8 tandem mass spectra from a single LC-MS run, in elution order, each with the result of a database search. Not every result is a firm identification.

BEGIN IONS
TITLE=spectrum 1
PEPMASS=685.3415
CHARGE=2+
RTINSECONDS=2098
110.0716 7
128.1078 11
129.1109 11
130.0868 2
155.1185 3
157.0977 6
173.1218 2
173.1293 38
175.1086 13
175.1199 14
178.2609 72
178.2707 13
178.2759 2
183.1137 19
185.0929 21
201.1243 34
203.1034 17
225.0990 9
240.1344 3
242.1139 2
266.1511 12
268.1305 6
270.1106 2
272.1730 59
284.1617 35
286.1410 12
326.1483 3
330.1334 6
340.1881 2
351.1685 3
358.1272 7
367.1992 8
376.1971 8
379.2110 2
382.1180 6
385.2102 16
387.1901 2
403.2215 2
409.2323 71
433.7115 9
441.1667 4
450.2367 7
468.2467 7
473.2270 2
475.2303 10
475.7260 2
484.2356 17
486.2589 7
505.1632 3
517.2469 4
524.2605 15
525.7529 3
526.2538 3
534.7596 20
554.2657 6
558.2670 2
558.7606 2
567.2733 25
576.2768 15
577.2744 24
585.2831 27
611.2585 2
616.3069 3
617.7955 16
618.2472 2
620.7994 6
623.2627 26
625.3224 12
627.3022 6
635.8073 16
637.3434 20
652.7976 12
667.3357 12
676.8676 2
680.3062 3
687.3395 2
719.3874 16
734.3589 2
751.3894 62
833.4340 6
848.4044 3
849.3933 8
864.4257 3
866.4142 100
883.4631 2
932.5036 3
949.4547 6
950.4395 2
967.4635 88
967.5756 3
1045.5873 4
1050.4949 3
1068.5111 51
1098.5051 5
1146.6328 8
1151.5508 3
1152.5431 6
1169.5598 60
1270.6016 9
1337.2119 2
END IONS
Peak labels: [(110.0716, "imm(H)"), (173.1293, "a2"), (175.1086, "int. TT-CO"), (175.1199, "y1"), (183.1137, "b2-H2O"), (185.0929, "int. TT-H2O"), (201.1243, "b2"), (203.1034, "int. TT"), (272.1730, "y2"), (284.1617, "b3-H2O"), (376.1971, "y6²⁺"), (385.2102, "b4-H2O"), (403.2215, "b4"), (409.2323, "y3"), (433.7115, "y7²⁺"), (475.2303, "y8-H2O²⁺"), (475.7260, "y8-NH3²⁺"), (484.2356, "y8²⁺"), (486.2589, "b5-H2O"), (524.2605, "y4"), (525.7529, "y9-H2O²⁺"), (526.2538, "y9-H2O²⁺ 13C"), (534.7596, "y9²⁺"), (576.2768, "y10-H2O²⁺"), (585.2831, "y10²⁺"), (635.8073, "y11²⁺"), (637.3434, "y5"), (734.3589, "y6-NH3"), (751.3894, "y6"), (848.4044, "y7-H2O"), (849.3933, "y7-NH3"), (866.4142, "y7"), (949.4547, "y8-H2O"), (950.4395, "y8-NH3"), (967.4635, "y8"), (1050.4949, "y9-H2O"), (1068.5111, "y9"), (1098.5051, "b10"), (1151.5508, "y10-H2O"), (1152.5431, "y10-NH3"), (1169.5598, "y10"), (1270.6016, "y11")]
Peptide call: VTTTTN[+0.9840]NLDHPR
Posterior probability: 0.99
Modified residues: deamidation on N6
Molecular formula: C56H92N18O22
Calculated monoisotopic mass: 1368.6634 Da
Protein's organism: Rhizobium etli
Stretches of unproven order: none

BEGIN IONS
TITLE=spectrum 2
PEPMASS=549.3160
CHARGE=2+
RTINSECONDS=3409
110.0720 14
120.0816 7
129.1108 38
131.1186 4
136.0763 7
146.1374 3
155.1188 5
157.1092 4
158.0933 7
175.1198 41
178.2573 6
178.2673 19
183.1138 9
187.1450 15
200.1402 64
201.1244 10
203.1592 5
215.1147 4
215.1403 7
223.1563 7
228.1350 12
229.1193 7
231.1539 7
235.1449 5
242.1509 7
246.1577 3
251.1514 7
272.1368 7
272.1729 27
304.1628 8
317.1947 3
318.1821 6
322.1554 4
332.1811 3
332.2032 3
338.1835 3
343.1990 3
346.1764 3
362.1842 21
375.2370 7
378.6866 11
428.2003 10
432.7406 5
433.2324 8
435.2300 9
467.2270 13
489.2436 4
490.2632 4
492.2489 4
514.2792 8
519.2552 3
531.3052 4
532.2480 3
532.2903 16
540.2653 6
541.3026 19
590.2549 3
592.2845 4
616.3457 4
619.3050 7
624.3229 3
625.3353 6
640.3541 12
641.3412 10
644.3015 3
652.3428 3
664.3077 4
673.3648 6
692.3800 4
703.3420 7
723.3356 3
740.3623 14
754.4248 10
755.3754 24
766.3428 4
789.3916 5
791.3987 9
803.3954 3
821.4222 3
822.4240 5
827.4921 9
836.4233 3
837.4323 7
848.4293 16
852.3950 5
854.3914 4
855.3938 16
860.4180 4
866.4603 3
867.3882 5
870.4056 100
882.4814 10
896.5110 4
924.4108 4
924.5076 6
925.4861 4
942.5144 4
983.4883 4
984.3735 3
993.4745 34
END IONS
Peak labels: [(110.0720, "imm(H)"), (157.1092, "y1-H2O"), (158.0933, "y1-NH3"), (175.1198, "y1"), (187.1450, "a2"), (215.1403, "b2"), (343.1990, "b3"), (375.2370, "y3"), (432.7406, "y7-H2O²⁺"), (433.2324, "y7-NH3²⁺"), (641.3412, "y5"), (754.4248, "y6"), (882.4814, "y7")]
Peptide call: TLQIEHLSR picked at isotope +1
Posterior probability: 0.30

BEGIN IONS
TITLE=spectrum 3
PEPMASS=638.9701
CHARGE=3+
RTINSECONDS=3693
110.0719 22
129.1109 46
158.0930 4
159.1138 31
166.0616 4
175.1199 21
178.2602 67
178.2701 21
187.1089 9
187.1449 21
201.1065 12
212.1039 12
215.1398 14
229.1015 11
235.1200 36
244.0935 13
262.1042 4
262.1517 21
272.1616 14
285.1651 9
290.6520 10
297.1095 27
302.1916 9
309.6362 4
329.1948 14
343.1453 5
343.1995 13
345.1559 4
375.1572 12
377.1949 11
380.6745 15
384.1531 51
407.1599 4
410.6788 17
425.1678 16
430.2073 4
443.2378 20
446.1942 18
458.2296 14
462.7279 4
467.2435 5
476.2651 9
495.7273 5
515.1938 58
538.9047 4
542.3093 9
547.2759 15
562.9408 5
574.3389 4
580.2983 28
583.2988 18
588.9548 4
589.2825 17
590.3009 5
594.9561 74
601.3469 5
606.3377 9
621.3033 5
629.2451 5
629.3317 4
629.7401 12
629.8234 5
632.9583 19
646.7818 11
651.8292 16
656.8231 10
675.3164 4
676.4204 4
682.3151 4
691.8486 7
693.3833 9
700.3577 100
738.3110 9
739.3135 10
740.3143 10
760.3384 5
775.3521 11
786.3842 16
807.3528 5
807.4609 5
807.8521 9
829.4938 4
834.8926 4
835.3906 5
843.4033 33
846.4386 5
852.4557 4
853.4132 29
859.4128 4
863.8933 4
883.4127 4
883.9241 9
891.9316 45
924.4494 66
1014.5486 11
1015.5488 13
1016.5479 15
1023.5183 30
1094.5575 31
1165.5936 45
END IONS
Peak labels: [(110.0719, "imm(H)"), (158.0930, "y1-NH3"), (175.1199, "y1"), (201.1065, "a2"), (212.1039, "int. PN"), (229.1015, "b2"), (235.1200, "int. PH"), (290.6520, "y5²⁺"), (329.1948, "y3"), (343.1453, "b3"), (375.1572, "b7²⁺"), (377.1949, "int. PHAA"), (384.1531, "int. PNGD"), (410.6788, "b8²⁺"), (443.2378, "y4"), (446.1942, "b9²⁺"), (462.7279, "y8²⁺"), (476.2651, "int. PHAAV"), (495.7273, "b10²⁺"), (515.1938, "b5"), (580.2983, "y5"), (583.2988, "y11²⁺"), (594.9561, "y17³⁺"), (632.9583, "prec-NH3³⁺"), (651.8292, "y12²⁺"), (691.8486, "y13-NH3²⁺"), (693.3833, "y6"), (700.3577, "y13²⁺"), (786.3842, "y15²⁺"), (834.8926, "y16-NH3²⁺"), (835.3906, "y16-NH3²⁺ 13C"), (843.4033, "y16²⁺"), (853.4132, "y7"), (883.4127, "y17-NH3²⁺"), (891.9316, "y17²⁺"), (924.4494, "y8"), (1023.5183, "y9"), (1094.5575, "y10"), (1165.5936, "y11")]
Peptide call: MPNGDPHAAVAC[+57.0215]LHNGPR picked at isotope +1
Posterior probability: 0.99
Modified residues: carbamidomethylation on C12
Molecular formula: C79H124N28O24S2
Calculated monoisotopic mass: 1912.8785 Da
Protein's organism: Rhizobium etli
Stretches of unproven order: G4-D5, G16-P17

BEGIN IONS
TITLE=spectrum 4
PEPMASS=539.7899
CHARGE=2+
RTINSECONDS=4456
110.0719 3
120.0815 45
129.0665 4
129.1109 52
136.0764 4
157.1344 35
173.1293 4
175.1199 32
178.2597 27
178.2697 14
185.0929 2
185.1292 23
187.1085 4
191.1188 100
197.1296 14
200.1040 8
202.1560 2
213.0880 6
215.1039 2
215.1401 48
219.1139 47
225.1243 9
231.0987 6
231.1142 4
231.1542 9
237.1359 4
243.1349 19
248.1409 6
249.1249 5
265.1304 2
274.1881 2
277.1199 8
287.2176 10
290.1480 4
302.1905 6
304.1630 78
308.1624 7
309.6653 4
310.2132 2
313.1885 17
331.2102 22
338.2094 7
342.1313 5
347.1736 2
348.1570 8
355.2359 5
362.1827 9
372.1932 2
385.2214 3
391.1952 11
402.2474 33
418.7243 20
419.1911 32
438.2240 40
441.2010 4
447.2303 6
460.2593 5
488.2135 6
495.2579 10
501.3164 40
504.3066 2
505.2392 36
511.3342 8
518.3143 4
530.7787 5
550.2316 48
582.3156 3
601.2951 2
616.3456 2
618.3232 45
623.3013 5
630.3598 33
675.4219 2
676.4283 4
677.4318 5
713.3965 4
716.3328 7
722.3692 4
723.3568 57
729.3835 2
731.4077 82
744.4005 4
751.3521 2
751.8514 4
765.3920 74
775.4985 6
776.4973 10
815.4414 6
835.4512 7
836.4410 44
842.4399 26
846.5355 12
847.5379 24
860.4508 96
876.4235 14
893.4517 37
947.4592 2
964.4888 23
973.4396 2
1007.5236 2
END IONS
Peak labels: [(120.0815, "imm(F)"), (157.1344, "a2"), (175.1199, "y1"), (185.1292, "b2"), (304.1630, "y2"), (309.6653, "y5²⁺"), (313.1885, "b3"), (347.1736, "int. AQF"), (391.1952, "y3"), (438.2240, "y7-H2O²⁺"), (447.2303, "y7²⁺"), (460.2593, "b4"), (488.2135, "y4-NH3"), (505.2392, "y4"), (530.7787, "prec-NH3²⁺"), (601.2951, "y5-NH3"), (618.3232, "y5"), (765.3920, "y6"), (876.4235, "y7-NH3"), (893.4517, "y7"), (947.4592, "y8-NH3"), (964.4888, "y8")]
Peptide call: LAQFLNSER picked at isotope +1
Posterior probability: 0.99
Modified residues: none
Molecular formula: C47H76N14O15
Calculated monoisotopic mass: 1076.5615 Da
Protein's organism: Rhizobium etli
Stretches of unproven order: none

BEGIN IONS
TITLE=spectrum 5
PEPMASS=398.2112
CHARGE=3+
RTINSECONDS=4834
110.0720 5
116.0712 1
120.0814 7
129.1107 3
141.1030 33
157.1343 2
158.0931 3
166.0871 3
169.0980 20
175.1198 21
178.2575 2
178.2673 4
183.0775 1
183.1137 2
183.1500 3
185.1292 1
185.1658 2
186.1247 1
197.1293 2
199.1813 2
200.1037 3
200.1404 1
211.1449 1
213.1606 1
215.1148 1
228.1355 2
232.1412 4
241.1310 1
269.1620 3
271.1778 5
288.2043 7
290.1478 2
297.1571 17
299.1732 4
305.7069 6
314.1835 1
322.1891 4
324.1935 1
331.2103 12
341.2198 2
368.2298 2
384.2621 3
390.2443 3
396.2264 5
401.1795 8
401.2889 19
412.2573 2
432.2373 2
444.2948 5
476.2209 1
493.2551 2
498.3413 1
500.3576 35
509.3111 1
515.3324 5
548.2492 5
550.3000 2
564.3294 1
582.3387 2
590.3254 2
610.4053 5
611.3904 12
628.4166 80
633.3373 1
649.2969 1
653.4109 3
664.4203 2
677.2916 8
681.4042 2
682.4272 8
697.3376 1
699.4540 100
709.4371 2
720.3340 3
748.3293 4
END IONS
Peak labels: [(120.0814, "imm(F)"), (158.0931, "y1-NH3"), (175.1198, "y1"), (215.1148, "y2-NH3"), (232.1412, "y2"), (314.1835, "y3-NH3"), (331.2103, "y3"), (396.2264, "y7²⁺"), (401.1795, "b3"), (444.2948, "y4"), (515.3324, "y5"), (548.2492, "b4"), (649.2969, "a5"), (677.2916, "b5"), (720.3340, "a6"), (748.3293, "b6")]
Peptide call: REDFEAIVGR picked at isotope +1
Posterior probability: 0.99
Modified residues: none
Molecular formula: C51H82N16O17
Calculated monoisotopic mass: 1190.6044 Da
Protein's organism: Rhizobium etli
Stretches of unproven order: R1-D3

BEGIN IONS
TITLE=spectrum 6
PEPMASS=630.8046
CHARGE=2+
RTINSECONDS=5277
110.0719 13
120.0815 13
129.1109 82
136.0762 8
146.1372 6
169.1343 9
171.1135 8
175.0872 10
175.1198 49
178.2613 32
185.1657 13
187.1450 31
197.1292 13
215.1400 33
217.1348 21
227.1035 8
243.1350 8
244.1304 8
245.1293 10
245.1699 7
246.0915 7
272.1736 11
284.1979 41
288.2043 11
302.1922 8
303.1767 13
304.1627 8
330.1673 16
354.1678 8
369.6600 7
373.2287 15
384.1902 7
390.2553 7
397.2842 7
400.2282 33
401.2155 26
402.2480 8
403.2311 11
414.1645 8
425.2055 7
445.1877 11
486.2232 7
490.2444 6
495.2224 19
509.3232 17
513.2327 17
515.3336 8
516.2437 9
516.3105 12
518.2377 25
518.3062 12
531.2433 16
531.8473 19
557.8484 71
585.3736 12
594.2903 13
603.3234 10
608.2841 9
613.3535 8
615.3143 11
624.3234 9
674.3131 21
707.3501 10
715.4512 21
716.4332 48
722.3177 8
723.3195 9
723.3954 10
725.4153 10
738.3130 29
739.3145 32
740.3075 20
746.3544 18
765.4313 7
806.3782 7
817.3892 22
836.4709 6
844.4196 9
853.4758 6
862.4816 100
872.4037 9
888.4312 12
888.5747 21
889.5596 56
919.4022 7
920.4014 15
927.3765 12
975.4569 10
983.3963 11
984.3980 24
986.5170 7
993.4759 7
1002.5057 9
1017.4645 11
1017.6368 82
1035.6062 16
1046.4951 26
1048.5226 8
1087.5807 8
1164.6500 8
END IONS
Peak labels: [(175.1198, "y1"), (215.1400, "a2"), (243.1350, "b2"), (304.1627, "y2"), (354.1678, "b3-H2O"), (384.1902, "y3-NH3"), (401.2155, "y3"), (425.2055, "b4-H2O"), (516.2437, "y4"), (615.3143, "y5"), (746.3544, "y6"), (817.3892, "y7"), (888.4312, "y8"), (1017.4645, "y9")]
Peptide call: ELEAAMVDPER picked at isotope +1
Posterior probability: 0.90
Modified residues: none
Molecular formula: C52H86N14O20S
Calculated monoisotopic mass: 1258.5864 Da
Protein's organism: Rhizobium etli
Stretches of unproven order: E1-L2

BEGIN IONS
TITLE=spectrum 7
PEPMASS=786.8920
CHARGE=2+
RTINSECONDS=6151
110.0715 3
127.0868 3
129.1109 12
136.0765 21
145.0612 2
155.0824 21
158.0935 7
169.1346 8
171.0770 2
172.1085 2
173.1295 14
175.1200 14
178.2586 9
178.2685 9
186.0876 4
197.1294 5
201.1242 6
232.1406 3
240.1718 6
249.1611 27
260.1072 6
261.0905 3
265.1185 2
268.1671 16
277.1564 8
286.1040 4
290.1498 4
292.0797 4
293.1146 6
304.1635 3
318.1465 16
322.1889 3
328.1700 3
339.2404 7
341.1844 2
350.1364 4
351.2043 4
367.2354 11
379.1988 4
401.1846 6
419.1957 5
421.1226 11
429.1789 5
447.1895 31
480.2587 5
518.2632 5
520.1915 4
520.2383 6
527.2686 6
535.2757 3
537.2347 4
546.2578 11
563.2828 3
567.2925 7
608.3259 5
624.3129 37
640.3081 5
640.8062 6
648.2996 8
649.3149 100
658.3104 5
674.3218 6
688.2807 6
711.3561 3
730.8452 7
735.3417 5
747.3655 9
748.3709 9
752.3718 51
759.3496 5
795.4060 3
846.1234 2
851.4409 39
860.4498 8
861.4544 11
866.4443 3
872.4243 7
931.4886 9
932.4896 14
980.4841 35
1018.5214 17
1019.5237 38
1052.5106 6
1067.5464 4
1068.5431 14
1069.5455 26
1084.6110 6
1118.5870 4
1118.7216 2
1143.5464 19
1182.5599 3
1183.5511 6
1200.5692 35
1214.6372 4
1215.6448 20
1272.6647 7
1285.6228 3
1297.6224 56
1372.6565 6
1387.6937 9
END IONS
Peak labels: [(158.0935, "a2"), (175.1200, "y1"), (186.0876, "b2"), (304.1635, "y2"), (520.2383, "y4"), (537.2347, "b6-NH3"), (648.2996, "y5"), (747.3655, "y6"), (748.3709, "y6 13C"), (860.4498, "y7"), (861.4544, "y7 13C"), (931.4886, "y8"), (932.4896, "y8 13C"), (1018.5214, "y9"), (1019.5237, "y9 13C"), (1214.6372, "y11"), (1215.6448, "y11 13C")]
Peptide call: NAN[+0.9840]GPVSALVQSEER picked at isotope +1
Posterior probability: 0.90
Modified residues: deamidation on N3
Molecular formula: C64H106N20O26
Calculated monoisotopic mass: 1570.7587 Da
Protein's organism: Rhizobium etli
Stretches of unproven order: N1-A2, N3-G4, P5-V6, S12-E13

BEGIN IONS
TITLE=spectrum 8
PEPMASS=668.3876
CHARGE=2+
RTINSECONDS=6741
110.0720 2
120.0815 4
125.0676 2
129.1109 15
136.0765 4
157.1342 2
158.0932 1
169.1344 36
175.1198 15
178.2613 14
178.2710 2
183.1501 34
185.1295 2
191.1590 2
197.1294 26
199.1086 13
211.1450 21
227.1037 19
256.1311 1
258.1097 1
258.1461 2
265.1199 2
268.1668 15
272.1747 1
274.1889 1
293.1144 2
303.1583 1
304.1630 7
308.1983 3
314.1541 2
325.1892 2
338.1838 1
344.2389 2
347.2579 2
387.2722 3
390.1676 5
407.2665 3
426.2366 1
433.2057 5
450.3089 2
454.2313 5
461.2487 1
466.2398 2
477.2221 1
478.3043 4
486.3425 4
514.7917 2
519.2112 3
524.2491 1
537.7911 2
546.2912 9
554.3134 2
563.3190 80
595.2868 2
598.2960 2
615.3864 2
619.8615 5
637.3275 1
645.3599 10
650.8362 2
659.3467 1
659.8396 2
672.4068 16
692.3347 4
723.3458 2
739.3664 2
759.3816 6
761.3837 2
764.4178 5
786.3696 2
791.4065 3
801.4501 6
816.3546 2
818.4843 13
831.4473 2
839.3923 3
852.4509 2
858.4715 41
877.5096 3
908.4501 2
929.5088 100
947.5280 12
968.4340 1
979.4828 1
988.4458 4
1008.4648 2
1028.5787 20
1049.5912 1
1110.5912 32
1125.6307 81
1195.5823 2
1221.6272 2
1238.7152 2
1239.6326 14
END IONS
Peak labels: [(158.0932, "y1-NH3"), (169.1344, "int. PV-CO"), (175.1198, "y1"), (183.1501, "a2"), (197.1294, "int. PV"), (211.1450, "b2"), (258.1097, "int. AGE"), (268.1668, "int. PVA"), (274.1889, "y2"), (308.1983, "b3"), (325.1892, "int. PVAG"), (387.2722, "y3"), (407.2665, "b4"), (450.3089, "a5"), (454.2313, "int. PVAGE"), (478.3043, "b5"), (486.3425, "y4"), (514.7917, "y10²⁺"), (554.3134, "y11-H2O²⁺"), (563.3190, "y11²⁺"), (615.3864, "y5"), (619.8615, "y12²⁺"), (672.4068, "y6"), (801.4501, "y7"), (858.4715, "y8"), (929.5088, "y9"), (1028.5787, "y10"), (1125.6307, "y11"), (1238.7152, "y12")]
Peptide call: PLPVAGEGEVLVR
Posterior probability: 0.99
Modified residues: none
Molecular formula: C60H102N16O18
Calculated monoisotopic mass: 1334.7558 Da
Protein's organism: Rhizobium etli
Stretches of unproven order: none

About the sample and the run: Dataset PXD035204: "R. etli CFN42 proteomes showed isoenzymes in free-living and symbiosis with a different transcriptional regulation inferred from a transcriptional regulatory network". The material is from Rhizobium etli CFN 42. Comparative proteomics of Rhizobium etli CFN42 grown free-living for 6 h in ammonium-succinate minimal medium versus bacteroids isolated from Phaseolus vulgaris nodules at 18 days post-inoculation. Protein profiles were used to identify condition-specific isoenzymes and to infer transcriptional regulatory networks for each state. Sample conditions: strain: CFN42; material: bacteroids from root nodules; setting: symbiosis with Phaseolus vulgaris; time: 18 days post-inoculation. The peptides come from proteins digested with trypsin. Acquisition: HCD on LTQ.